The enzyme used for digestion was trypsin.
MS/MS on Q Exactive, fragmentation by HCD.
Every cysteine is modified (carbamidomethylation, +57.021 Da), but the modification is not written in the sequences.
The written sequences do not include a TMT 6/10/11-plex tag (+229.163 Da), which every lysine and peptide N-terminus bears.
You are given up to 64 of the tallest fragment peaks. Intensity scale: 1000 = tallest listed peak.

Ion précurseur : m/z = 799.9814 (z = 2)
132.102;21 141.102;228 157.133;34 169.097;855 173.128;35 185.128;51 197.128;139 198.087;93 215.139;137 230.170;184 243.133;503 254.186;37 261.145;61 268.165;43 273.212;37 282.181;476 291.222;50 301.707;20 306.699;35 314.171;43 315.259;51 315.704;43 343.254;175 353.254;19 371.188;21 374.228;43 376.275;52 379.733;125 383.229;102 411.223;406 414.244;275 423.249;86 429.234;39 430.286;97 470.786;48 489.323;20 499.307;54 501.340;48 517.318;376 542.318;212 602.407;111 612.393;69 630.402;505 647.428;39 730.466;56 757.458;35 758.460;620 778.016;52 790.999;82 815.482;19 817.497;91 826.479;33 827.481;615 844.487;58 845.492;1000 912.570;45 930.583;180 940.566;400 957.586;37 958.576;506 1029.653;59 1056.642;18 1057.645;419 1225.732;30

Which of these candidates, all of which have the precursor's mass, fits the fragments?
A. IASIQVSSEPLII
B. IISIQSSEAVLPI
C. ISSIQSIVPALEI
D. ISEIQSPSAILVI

C.

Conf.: confident
Ions assigned: 132.102 = y1, 141.102 = internal-PA-CO, 157.133 = internal-AL-CO, 169.097 = internal-PA, 185.128 = internal-AL, 197.128 = internal-VP, 230.170 = intact tag, 243.133 = y2-H2O, 261.145 = y2, 268.165 = internal-VPA, 282.181 = internal-PAL, 314.171 = internal-ALE, 315.259 = a1, 343.254 = b1, 374.228 = y3, 411.223 = internal-PALE, 430.286 = b2, 489.323 = a3, 499.307 = b3-H2O, 517.318 = b3, 542.318 = y5, 602.407 = a4, 612.393 = b4-H2O, 630.402 = b4, 730.466 = a5, 758.460 = b5, 817.497 = a6, 827.481 = b6-H2O, 845.492 = b6, 930.583 = a7, 940.566 = b7-H2O, 958.576 = b7, 1029.653 = a8, 1057.645 = b8, 1225.732 = b10